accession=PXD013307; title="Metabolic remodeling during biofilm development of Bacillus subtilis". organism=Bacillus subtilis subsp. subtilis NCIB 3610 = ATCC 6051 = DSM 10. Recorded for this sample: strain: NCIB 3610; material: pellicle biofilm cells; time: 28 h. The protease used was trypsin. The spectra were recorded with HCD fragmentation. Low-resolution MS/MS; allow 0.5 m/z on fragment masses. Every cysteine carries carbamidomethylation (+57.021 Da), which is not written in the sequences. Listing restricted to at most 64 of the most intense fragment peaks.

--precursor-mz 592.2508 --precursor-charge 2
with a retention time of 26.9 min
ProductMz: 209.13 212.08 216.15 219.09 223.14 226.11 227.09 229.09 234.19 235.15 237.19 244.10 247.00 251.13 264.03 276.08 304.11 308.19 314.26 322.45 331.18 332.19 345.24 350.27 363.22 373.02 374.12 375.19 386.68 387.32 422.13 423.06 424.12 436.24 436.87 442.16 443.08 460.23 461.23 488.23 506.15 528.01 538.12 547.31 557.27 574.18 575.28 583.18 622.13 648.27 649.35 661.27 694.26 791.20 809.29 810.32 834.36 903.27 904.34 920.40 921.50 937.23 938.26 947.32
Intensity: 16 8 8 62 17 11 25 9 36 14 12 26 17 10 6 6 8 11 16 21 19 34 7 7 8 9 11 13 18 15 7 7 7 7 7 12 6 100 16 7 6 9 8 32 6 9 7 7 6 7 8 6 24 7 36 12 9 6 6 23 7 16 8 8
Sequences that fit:
* DMQDFSPESK, very strong
PTMs: none
Theoretical neutral mass: 1182.4863 Da
Precursor mass error: +0.6 ppm
Matched intensity: 50%
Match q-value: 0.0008
Precursor neutral mass: 1182.487 Da
Residues the ladder does not order: D1-M2, S9-K10
Ion assignments:
mz,ion
216.15,y2-18
219.09,a2
229.09,b2-18
234.19,y2
247.00,b2
345.24,y3-18
363.22,y3
375.19,b3
442.16,y4-18
460.23,y4
461.23,y4 M+1
547.31,y5
583.18,p-18^2
694.26,y6
791.20,y7-18
809.29,y7
810.32,y7 M+1
920.40,y8-17
921.50,y8-17 M+1
937.23,y8
938.26,y8 M+1